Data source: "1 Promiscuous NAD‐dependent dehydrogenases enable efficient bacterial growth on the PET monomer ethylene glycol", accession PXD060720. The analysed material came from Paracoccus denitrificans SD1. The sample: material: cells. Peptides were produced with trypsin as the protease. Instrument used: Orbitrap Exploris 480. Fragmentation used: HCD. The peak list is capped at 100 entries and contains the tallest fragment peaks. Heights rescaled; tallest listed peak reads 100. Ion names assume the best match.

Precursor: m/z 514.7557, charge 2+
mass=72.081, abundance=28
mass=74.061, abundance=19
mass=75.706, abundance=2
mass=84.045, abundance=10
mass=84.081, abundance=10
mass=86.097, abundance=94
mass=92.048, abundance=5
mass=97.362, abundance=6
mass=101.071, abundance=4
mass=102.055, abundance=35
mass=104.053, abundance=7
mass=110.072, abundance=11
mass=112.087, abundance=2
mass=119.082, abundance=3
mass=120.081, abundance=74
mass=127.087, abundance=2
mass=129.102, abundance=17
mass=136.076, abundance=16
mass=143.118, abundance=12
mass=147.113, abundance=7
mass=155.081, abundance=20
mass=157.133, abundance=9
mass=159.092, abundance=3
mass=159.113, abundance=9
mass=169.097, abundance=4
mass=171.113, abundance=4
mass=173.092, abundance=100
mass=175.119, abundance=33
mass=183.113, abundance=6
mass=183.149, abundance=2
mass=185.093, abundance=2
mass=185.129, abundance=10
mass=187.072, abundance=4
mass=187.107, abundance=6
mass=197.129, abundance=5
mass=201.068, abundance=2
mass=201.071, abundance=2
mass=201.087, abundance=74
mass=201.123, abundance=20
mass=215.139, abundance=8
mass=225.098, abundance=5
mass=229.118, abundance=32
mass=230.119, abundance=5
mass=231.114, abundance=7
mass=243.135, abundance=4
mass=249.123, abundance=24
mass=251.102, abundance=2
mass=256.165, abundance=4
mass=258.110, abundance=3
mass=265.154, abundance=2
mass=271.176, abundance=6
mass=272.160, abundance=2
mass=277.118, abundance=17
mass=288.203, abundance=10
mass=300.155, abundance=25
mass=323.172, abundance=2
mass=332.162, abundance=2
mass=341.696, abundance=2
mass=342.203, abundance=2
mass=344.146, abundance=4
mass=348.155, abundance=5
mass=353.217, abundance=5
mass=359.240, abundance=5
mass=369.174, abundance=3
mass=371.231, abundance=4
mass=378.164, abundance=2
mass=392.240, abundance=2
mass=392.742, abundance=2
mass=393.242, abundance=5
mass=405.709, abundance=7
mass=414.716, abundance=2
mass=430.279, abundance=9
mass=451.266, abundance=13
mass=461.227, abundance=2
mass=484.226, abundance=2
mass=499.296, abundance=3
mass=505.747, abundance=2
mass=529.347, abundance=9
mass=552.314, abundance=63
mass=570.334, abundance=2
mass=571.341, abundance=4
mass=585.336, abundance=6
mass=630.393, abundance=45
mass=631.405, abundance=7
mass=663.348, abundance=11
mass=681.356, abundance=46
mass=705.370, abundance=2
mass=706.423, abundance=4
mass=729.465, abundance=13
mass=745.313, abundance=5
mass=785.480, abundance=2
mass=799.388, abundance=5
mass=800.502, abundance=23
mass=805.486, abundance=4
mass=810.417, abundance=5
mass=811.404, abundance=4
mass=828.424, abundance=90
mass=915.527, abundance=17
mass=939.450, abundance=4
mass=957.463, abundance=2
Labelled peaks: 175.119 is y1 +R | 288.203 is y2 +L | 451.266 is y3 +Y | 552.314 is y4 +T | 681.356 is y5 +E | 828.424 is y6 +F | 414.716 is y6²⁺ | 957.463 is y7 +E | 201.087 is b2 +AE | 348.155 is b3 +F | 271.176 is y2-NH3 | 663.348 is y5-H2O | 810.417 is y6-H2O | 811.404 is y6-NH3 | 405.709 is y6-H2O²⁺ | 939.450 is y7-H2O | 173.092 is a2 | 505.747 is precursor-H2O²⁺ | 249.123 is EF-CO internal | 277.118 is EF internal | 378.164 is FET internal | 74.061 is imm(T) | 84.045 is imm(E-H2O) | 86.097 is imm(L/I) | 102.055 is imm(E) | 112.087 is imm(R-NH3) | 120.081 is imm(F) | 136.076 is imm(Y)
Interpretation: AEFETYLR
Confidence in the match: 0.99
Other contenders: -
Modified residues: none; Precursor mass error: -0.6 ppm; Share of listed intensity explained: 60%; Cleavages seen: 7 of 7; Order not fixed by the main ion series: none
Probable co-eluting peptide: IDAVTVAAIR [z=2] - 229.118 is b2 | 300.155 is b3 | 359.240 is y3 | 430.279 is y4 | 529.347 is y5 | 630.393 is y6 | 729.465 is y7 | 800.502 is y8 | 915.527 is y9